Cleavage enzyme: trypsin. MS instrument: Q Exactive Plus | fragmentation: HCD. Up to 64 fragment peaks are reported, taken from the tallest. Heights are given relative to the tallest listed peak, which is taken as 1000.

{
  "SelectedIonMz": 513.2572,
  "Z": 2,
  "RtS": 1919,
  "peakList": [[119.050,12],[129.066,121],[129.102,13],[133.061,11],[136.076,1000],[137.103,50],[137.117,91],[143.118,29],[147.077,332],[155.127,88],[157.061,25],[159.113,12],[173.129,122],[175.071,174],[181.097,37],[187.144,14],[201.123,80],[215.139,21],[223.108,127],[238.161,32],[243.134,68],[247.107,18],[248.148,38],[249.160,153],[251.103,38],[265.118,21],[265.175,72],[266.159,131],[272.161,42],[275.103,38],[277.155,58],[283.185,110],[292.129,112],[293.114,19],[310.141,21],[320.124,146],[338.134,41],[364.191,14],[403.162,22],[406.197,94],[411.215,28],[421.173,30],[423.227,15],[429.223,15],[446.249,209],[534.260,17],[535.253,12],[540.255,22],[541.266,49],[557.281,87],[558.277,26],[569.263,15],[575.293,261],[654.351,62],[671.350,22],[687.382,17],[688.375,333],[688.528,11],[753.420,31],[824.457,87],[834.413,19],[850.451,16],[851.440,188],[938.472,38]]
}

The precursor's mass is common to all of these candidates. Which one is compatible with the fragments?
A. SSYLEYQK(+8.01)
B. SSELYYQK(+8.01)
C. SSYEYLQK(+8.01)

The answer is A. Counting the matched b and y ions gives 9 for A, 6 for B and 7 for C.

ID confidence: almost certain, 99%
Peak labels: 155.127 y1, 283.185 y2, 446.249 y3, 575.293 y4, 688.375 y5, 851.440 y6, 938.472 y7, 175.071 b2, 338.134 b3, 137.117 y1-H2O, 265.175 y2-H2O, 266.159 y2-NH3, 429.223 y3-NH3, 557.281 y4-H2O, 671.350 y5-NH3, 834.413 y6-NH3, 157.061 b2-H2O, 320.124 b3-H2O, 147.077 a2, 310.141 a3, 215.139 LE-CO internal, 223.108 SY-CO internal, 243.134 LE internal, 249.160 YL-CO internal, 251.103 SY internal, 265.118 EY-CO internal, 275.103 EY-H2O internal, 277.155 YL internal, 292.129 YQ internal, 293.114 EY internal, 403.162 EYQ-H2O internal, 406.197 YLE internal, 421.173 EYQ internal, 534.260 LEYQ internal, 569.263 YLEY internal, 136.076 Y immonium